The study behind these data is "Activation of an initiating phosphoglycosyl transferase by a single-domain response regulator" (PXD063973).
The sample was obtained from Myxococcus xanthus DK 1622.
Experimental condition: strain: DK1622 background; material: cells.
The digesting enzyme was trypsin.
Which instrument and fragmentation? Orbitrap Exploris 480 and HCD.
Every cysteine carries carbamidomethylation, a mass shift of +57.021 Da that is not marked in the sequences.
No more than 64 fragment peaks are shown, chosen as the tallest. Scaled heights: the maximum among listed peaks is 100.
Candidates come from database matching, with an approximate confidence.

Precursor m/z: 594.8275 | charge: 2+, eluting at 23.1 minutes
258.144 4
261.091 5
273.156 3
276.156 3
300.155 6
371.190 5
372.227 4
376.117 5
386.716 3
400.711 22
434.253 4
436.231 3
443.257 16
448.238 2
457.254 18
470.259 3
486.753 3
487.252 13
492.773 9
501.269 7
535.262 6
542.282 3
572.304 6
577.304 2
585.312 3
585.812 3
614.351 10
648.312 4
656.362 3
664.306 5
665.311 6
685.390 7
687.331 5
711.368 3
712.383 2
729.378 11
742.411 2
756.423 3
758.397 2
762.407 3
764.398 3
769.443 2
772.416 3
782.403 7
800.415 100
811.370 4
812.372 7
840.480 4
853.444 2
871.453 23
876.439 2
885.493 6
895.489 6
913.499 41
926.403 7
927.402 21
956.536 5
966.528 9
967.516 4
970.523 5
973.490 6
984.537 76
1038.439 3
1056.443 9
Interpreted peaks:
800.415 b8+
984.537 b10+
913.499 b9+
400.711 b8++
457.254 b9++
729.378 b7+
614.351 b6+
966.528 b10-H2O+
492.773 b10++
782.403 b8-H2O+
501.269 b5+
300.155 int(IDA)
895.489 b9-H2O+
371.190 int(DAIA)
956.536 a10+
258.144 y3-H2O+
372.227 b4+
967.516 b10-NH3+
276.156 y3+
711.368 b7-H2O+
273.156 b3+
772.416 a8+
Putative peptide: GSKVEIDAIAVS (confidence 0.99)
Modifications: none | Elemental formula: C51H89N13O19 | Monoisotopic mass: 1187.6398 Da | Mass error: +0.6 ppm | Explained intensity: 61%
Probably co-isolated: MEDFESSWR, charge 2, m/z 593.75; its peaks: b2+ 261.091, b3+ 376.117, y4+ 535.262, y5+ 664.306, y6+ 811.370, y7+ 926.403